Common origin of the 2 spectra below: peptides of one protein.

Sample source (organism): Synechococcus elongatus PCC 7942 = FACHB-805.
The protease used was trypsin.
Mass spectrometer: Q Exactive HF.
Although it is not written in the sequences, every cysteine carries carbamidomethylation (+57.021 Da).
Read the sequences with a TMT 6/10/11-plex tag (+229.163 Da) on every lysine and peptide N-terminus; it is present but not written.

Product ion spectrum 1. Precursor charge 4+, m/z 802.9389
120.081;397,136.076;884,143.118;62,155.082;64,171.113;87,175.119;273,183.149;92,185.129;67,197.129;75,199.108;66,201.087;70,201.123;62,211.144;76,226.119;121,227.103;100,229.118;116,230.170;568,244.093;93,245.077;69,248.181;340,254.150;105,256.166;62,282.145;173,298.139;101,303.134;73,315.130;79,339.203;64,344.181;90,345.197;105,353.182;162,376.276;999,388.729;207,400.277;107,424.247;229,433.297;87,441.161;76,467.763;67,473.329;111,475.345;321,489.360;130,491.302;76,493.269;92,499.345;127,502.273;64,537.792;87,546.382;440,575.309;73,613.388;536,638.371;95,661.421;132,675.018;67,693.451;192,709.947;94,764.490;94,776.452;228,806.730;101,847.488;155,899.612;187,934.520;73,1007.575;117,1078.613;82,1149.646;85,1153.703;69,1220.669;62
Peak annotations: y(1) +K 376.276, y(2) +V 475.345, y(3) +A 546.382, y(4) +F 693.451, y(5) +A 764.490, y(8) +GGE 1007.575, y(9) +A 1078.613, y(10) +A 1149.646, b(2) +VA 400.277, b(3) +V 499.345, b(4) +N 613.388, b(5) +Y 776.452, b(6) +A 847.488, b(7) +S 934.520, int AV-CO 143.118, int AV 171.113, int AI 185.129, int EA 201.087, int EV-CO 201.123, int EV 229.118, int GGE 244.093, int DE 245.077, int AAI 256.166, int GAAD 315.130, imm(F) 120.081, imm(Y) 136.076, tag ion 230.170
Possible identities:
- VAVNYASSAGAADEVVAAIAAAGGEAFAVK - very strong, 99%

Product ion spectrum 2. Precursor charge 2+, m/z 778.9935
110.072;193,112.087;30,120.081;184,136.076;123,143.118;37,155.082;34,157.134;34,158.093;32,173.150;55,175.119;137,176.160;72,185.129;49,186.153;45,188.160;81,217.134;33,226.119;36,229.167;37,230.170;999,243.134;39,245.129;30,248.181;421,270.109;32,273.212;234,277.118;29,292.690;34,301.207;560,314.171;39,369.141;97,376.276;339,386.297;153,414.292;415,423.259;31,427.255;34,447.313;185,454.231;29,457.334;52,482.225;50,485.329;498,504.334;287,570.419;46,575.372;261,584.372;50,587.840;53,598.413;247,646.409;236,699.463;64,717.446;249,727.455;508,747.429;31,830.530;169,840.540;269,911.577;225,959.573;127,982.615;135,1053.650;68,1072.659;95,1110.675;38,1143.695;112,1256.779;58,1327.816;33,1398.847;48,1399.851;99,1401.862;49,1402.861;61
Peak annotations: y(1) +K 376.276, y(2) +A 447.313, y(3) +G 504.334, y(4) +A 575.372, y(5) +A 646.409, y(6) +A 717.446, y(7) +L 830.530, y(8) +E 959.573, y(9) +L 1072.659, y(10) +A 1143.695, y(11) +I 1256.779, b(1) +A 301.207, b(2) +I 414.292, b(3) +A 485.329, b(4) +L 598.413, b(5) +E 727.455, b(6) +L 840.540, b(7) +A 911.577, b(8) +A 982.615, b(9) +A 1053.650, b(10) +G 1110.675, a(1) 273.212, a(2) 386.297, a(3) 457.334, a(4) 570.419, a(5) 699.463, int IA-CO 157.134, int IA 185.129, int LE 243.134, int ALE 314.171, int IALE 427.255, tag ion 230.170
Possible identities:
- AIALELAAAGAK - very strong, 99%

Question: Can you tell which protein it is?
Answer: 3-oxoacyl-[acyl-carrier-protein] reductase (Synpcc7942_0684, Q31QF3).

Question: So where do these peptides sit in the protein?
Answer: AIALELAAAGAK (23-34), VAVNYASSAGAADEVVAAIAAAGGEAFAVK (35-64).

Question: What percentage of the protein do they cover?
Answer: The sequence coverage is 42 of 249 residues, equal to 17%.